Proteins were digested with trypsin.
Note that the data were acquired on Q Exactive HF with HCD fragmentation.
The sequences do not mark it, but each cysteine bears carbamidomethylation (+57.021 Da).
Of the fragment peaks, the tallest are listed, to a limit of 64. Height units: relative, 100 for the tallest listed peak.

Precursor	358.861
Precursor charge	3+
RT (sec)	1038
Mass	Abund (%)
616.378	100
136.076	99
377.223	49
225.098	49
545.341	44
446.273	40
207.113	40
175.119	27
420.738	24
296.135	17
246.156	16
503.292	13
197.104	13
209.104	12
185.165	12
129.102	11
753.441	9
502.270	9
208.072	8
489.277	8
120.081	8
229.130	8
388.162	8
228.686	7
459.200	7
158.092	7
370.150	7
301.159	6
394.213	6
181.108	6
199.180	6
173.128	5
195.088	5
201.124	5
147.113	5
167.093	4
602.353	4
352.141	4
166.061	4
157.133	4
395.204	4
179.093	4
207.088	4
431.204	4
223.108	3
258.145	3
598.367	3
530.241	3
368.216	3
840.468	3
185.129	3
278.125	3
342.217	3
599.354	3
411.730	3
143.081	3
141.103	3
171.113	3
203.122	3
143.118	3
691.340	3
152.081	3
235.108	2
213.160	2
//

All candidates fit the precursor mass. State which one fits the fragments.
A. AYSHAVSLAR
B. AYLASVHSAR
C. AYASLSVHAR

The answer is A. For the b and y ions, the match counts are 13 for A, 6 for B and 6 for C.

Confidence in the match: 0.99
Fragment matches: immonium Y at 136.076, AV-CO internal at 143.118, LA-CO internal at 157.133, y1-NH3 at 158.092, AV internal at 171.113, SL-CO internal at 173.128, y1 at 175.119, HA-CO internal at 181.108, LA internal at 185.129, SH-CO internal at 197.104, SL internal at 201.124, SH-H2O internal at 207.088, a2 at 207.113, HA internal at 209.104, SH internal at 225.098, y2-NH3 at 229.130, b2 at 235.108, y2 at 246.156, AVS internal at 258.145, SHA-H2O internal at 278.125, SHA internal at 296.135, y3-NH3 at 342.217, y7-H2O^2 at 368.216, YSH-H2O internal at 370.150, y7^2 at 377.223, YSH internal at 388.162, SHAV internal at 395.204, y8-H2O^2 at 411.730, y8^2 at 420.738, a4 at 431.204, y4 at 446.273, b4 at 459.200, y9^2 at 502.270, b5 at 530.241, y5 at 545.341, y6-H2O at 598.367, y6-NH3 at 599.354, y6 at 616.378, y7 at 753.441, y8 at 840.468